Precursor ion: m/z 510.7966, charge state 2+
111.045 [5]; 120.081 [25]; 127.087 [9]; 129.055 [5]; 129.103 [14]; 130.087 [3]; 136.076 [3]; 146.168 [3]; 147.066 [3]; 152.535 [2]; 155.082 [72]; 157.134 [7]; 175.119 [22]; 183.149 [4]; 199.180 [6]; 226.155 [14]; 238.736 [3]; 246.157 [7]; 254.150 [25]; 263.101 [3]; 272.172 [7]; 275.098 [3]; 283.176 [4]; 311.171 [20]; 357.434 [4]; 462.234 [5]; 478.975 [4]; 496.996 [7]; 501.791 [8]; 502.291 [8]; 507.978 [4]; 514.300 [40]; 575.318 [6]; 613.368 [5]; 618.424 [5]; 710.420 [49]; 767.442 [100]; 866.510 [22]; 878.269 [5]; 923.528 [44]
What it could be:
1) PGVGPVPLER, probability 99%
PTMs: none; Elemental formula: C46H77N13O13; Theoretical neutral mass: 1019.5764 Da; Measured neutral mass: 1019.579 Da; Residues the ladder does not order: P7-E9
Assignments:
  175.119 y1
  514.300 y4
  613.368 y5
  710.420 y6
  767.442 y7
  866.510 y8
  923.528 y9
  155.082 b2
  254.150 b3
  311.171 b4
  127.087 a2
  226.155 a3
  283.176 a4
  501.791 precursor-H2O++
  502.291 precursor-H2O++ isotope

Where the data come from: Species: Homo sapiens. Fragmentation by HCD.